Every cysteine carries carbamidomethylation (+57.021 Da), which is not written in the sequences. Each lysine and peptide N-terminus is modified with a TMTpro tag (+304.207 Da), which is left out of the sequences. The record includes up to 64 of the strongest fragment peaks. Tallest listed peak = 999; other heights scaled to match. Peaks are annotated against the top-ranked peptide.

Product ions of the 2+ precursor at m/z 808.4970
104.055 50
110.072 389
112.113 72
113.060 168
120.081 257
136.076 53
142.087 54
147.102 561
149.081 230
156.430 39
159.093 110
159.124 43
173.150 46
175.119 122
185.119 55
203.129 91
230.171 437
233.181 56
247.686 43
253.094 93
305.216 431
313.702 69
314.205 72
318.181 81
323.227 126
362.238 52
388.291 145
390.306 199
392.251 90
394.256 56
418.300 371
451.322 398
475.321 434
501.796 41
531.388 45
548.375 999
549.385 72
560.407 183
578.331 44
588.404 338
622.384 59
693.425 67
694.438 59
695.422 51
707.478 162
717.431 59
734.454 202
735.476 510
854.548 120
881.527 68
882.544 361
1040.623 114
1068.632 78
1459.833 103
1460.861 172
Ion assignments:
548.375,y2
735.476,b4
475.321,b2
305.216,whole tag
451.322,y1
418.300,b1
882.544,b5
588.404,b3
120.081,F immonium
734.454,y3
390.306,a1
560.407,a3
707.478,a4
854.548,a5
1040.623,a6
159.093,W immonium
318.181,int. GLF
1068.632,b6
881.527,y4
717.431,y3-NH3
Top hit: IGLFFWPK
Posterior probability: 0.99
Mods: only the fixed ones
Molecular formula: C70[13C]14H124N12[15N]4O15
Calculated mass: 1614.9783 Da
Precursor mass error: +0.7 ppm
Backbone bonds with an ion: 7 of 7
Residues whose order the peaks leave open: none

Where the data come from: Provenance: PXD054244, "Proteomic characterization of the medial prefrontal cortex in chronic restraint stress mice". Species: Mus musculus. Conditions of this sample: material: medial prefrontal cortex. The protein sample was treated with trypsin for digestion. Instrument used: Orbitrap Fusion Lumos.